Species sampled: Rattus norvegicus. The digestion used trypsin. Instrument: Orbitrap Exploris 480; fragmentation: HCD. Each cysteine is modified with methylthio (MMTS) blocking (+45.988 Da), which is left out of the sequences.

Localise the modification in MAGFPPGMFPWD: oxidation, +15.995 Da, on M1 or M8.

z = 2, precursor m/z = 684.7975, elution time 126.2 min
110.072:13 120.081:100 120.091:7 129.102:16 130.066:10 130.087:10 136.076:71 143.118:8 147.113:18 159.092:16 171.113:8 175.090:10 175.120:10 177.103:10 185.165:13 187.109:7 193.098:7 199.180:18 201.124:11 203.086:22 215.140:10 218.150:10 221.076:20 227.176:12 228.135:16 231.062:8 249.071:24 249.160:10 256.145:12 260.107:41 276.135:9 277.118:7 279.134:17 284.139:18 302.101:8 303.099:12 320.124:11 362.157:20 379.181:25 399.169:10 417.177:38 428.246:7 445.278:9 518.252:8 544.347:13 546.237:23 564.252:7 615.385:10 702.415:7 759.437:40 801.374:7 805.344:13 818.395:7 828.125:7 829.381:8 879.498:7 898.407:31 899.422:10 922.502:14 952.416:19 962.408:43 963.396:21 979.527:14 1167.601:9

The modification resides on M8; written in full, MAGFPPGM(ox)FPWD. For b2 at 203.086, b3 at 260.107 and y8 at 962.408, M8 gives a match and placement on M1 gives none.

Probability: 98%
Marked peaks:
imm F: 120.081
imm W: 159.092
a2: 175.090
b2: 203.086
b3: 260.107
int. AGF: 276.135
y2: 320.124
y3-H2O: 399.169
y3: 417.177
y4-H2O: 546.237
y4: 564.252
b8: 805.344
y8-CH4SO: 898.407
b9: 952.416
y8: 962.408